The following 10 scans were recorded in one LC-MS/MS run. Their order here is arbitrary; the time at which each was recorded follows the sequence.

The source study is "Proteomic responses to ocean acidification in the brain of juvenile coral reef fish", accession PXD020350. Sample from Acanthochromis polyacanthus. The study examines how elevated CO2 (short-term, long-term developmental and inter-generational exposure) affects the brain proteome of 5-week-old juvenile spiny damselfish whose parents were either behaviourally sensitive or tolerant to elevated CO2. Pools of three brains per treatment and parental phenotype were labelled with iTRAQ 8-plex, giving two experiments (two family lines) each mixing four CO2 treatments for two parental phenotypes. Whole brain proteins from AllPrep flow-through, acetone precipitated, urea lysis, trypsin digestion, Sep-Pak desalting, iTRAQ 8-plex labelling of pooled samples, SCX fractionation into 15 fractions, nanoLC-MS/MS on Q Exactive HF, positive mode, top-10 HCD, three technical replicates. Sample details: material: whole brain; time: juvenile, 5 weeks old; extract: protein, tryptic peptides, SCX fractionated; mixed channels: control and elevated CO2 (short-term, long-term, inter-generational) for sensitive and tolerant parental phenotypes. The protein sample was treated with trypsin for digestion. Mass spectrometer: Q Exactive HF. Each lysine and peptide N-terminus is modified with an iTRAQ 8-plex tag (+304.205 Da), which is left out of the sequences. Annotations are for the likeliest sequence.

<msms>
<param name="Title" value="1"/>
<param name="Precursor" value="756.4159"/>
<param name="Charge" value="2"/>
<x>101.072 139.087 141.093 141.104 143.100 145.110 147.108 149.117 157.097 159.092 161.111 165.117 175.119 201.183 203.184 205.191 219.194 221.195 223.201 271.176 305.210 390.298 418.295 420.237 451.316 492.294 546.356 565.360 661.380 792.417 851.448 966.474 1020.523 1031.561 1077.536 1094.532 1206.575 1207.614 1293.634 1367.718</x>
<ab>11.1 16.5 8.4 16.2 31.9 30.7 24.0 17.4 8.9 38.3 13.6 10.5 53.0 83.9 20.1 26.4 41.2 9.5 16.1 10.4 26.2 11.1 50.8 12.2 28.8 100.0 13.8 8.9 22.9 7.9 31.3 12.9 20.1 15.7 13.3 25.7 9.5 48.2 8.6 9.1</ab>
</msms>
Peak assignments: 101.072 = imm. Q, 175.119 = y1, 271.176 = y2-NH3, 305.210 = tag ion, 390.298 = a1, 418.295 = b1, 492.294 = y4, 546.356 = b2, 661.380 = b3, 792.417 = b4, 851.448 = y7, 966.474 = y8, 1020.523 = b6, 1094.532 = y9, 1207.614 = b8-NH3
Interpretation: LQDMLDGFIR
Confidence: firm
Eluted at 40.4 min

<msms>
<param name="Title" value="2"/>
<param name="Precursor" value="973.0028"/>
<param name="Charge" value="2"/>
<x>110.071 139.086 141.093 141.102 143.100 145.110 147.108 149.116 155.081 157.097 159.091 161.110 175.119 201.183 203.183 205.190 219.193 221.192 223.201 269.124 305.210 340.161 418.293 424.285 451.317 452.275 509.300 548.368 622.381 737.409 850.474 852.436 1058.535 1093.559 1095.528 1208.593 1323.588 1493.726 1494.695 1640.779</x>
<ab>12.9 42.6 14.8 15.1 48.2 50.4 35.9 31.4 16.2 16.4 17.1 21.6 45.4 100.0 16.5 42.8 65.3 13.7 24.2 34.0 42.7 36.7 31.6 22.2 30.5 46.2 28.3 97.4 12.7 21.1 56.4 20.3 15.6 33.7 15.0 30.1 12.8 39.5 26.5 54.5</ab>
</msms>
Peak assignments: 175.119 = y1, 305.210 = tag ion, 424.285 = a1, 452.275 = b1, 509.300 = b2, 622.381 = b3, 737.409 = b4, 850.474 = y7, 852.436 = b5, 1093.559 = y9, 1095.528 = b7, 1208.593 = y10, 1493.726 = y13
Interpretation: FGIDDQDFLNSLTR
Confidence: firm
Eluted at 38.4 min

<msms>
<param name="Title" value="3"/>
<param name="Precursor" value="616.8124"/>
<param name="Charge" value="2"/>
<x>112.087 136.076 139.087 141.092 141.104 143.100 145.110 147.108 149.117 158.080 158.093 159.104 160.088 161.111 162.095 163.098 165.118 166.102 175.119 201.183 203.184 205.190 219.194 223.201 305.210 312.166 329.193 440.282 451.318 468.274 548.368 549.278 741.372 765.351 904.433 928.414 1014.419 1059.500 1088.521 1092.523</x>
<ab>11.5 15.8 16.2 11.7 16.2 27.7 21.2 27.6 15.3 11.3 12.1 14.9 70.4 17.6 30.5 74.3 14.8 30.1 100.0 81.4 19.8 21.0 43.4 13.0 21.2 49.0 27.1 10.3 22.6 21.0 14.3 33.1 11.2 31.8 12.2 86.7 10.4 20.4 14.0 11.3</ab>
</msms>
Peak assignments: 112.087 = imm. R-NH3, 136.076 = imm. Y, 158.093 = y1-NH3, 175.119 = y1, 305.210 = tag ion, 312.166 = y3-NH3, 329.193 = y3, 440.282 = a1, 468.274 = b1, 549.278 = y5, 741.372 = b4, 765.351 = y7, 904.433 = b5
Interpretation: YSEGYPGR
Confidence: firm
Eluted at 12.8 min

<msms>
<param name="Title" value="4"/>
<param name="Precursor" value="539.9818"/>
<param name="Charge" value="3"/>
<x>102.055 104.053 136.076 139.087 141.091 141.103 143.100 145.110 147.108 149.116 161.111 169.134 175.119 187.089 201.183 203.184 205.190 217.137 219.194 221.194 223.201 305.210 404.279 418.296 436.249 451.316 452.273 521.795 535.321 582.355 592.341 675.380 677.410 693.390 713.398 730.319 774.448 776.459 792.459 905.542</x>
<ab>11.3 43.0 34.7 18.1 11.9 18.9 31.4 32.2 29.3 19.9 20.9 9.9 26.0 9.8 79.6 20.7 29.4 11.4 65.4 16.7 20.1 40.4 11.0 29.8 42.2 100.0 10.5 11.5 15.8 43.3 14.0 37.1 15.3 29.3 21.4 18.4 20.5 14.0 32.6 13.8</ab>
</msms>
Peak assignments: 104.053 = imm. M, 305.210 = tag ion, 436.249 = b1, 451.316 = y1, 535.321 = b2, 582.355 = y2, 592.341 = b3, 675.380 = b4-H2O, 693.390 = b4, 713.398 = y3, 774.448 = b5-H2O, 792.459 = b5, 905.542 = b6
Interpretation: MVGTVIMMK
Confidence: firm
Eluted at 29.3 min

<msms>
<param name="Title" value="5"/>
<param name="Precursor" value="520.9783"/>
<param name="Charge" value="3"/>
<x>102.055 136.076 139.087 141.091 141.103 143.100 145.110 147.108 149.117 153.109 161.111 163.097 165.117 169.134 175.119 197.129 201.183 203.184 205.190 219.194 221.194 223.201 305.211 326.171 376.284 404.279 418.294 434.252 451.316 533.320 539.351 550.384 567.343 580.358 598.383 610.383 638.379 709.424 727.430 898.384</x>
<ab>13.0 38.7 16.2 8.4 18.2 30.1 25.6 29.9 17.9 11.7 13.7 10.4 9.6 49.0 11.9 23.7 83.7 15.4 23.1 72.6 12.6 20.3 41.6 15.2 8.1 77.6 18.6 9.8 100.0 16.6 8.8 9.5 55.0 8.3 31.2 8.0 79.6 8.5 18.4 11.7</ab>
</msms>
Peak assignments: 102.055 = imm. E, 136.076 = imm. Y, 169.134 = int PV-CO, 197.129 = int PV, 305.211 = tag ion, 326.171 = int PVE, 376.284 = a1, 404.279 = b1, 451.316 = y1, 539.351 = a2, 567.343 = b2, 598.383 = y2, 610.383 = a3, 638.379 = b3, 709.424 = y3-H2O, 727.430 = y3
Interpretation: VYAPVEFK
Confidence: firm
Eluted at 25.6 min

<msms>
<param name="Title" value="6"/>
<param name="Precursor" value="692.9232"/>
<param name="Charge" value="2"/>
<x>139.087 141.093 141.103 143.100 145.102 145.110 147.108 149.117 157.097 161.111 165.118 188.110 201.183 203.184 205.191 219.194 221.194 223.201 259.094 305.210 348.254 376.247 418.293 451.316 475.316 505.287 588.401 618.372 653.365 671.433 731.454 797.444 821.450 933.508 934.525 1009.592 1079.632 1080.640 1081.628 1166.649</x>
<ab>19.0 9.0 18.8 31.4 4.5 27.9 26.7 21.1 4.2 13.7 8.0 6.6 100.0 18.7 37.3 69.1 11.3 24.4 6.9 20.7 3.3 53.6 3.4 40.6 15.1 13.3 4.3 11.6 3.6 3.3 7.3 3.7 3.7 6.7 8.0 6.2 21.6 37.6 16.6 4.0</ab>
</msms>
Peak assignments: 305.210 = tag ion, 348.254 = a1, 376.247 = b1, 451.316 = y1, 475.316 = b2, 588.401 = b3, 671.433 = b4-H2O, 797.444 = y4, 934.525 = b6, 1009.592 = y6
Interpretation: AVLTMNK
Confidence: good
Eluted at 19.4 min

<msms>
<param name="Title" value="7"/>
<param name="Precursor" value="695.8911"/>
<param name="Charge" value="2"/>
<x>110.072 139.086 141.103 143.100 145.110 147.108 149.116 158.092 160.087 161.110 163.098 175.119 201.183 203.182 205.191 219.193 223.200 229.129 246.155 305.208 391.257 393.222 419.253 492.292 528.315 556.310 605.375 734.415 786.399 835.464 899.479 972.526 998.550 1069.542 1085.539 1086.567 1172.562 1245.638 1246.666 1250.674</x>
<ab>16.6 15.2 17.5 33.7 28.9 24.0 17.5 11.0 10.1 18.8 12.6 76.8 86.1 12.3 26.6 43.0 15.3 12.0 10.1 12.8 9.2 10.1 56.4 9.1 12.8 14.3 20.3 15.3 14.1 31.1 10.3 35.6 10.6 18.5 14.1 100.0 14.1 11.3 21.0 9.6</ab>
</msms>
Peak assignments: 110.072 = imm. H, 158.092 = y1-NH3, 175.119 = y1, 229.129 = y2-NH3, 246.155 = y2, 391.257 = a1, 393.222 = y3, 419.253 = b1, 492.292 = y4, 528.315 = a2, 556.310 = b2, 605.375 = y5, 734.415 = y6, 786.399 = b4, 835.464 = y7, 899.479 = b5, 972.526 = y8, 998.550 = b6
Interpretation: NHTEIVFAR
Confidence: firm
Eluted at 13.9 min

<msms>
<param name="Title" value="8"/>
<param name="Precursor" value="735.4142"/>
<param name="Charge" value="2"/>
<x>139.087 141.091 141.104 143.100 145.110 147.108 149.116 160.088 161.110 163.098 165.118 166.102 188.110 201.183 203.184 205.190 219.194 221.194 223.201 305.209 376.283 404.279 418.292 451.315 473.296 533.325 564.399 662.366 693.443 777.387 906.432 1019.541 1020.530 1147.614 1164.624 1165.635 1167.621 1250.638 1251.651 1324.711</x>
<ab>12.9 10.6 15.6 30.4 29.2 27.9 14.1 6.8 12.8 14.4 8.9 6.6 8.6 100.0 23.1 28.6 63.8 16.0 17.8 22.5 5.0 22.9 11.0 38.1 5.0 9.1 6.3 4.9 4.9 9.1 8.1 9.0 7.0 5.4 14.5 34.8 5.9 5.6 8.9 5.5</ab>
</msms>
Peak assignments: 305.209 = tag ion, 376.283 = a1, 404.279 = b1, 451.315 = y1, 533.325 = b2, 564.399 = y2, 662.366 = b3, 693.443 = y3, 777.387 = b4, 906.432 = b5
Interpretation: VEEDELK
Confidence: firm
Eluted at 17.1 min

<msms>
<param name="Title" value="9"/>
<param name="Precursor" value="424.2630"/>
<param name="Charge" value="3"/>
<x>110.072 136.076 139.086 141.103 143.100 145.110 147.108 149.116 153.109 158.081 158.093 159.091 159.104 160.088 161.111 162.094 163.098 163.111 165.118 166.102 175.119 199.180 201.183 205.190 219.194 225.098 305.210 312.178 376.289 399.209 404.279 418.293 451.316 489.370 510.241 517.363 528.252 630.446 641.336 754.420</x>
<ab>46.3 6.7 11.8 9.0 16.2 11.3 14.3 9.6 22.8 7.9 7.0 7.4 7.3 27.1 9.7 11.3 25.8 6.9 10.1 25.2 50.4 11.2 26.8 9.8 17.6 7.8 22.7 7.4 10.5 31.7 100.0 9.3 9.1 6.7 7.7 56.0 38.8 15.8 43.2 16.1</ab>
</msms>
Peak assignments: 110.072 = imm. H, 158.093 = y1-NH3, 175.119 = y1, 225.098 = int SH, 305.210 = tag ion, 312.178 = y2, 376.289 = a1, 399.209 = y3, 404.279 = b1, 489.370 = a2, 510.241 = y4-H2O, 517.363 = b2, 528.252 = y4, 630.446 = b3, 641.336 = y5, 754.420 = y6
Interpretation: VLLLESHR
Confidence: firm
Eluted at 21.1 min

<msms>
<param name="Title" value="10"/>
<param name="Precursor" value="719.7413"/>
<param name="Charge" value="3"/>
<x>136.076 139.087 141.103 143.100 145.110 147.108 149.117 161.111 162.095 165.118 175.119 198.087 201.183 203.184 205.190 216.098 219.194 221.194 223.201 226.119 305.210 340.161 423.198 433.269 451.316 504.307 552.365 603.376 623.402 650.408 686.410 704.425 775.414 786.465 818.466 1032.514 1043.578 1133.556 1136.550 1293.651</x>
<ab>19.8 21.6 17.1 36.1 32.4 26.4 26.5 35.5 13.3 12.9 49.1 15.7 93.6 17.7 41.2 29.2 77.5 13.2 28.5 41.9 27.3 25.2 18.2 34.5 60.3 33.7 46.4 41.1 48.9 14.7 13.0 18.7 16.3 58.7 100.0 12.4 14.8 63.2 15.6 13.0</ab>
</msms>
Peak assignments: 136.076 = imm. Y, 305.210 = tag ion, 340.161 = int NPQ, 433.269 = b1, 451.316 = y1, 504.307 = b2, 552.365 = y2, 603.376 = b3, 623.402 = y3, 686.410 = b4-H2O, 704.425 = b4, 786.465 = y4, 818.466 = b5, 1043.578 = b7
Interpretation: QAVTNPQNTLYATK
Confidence: firm
Eluted at 20.3 min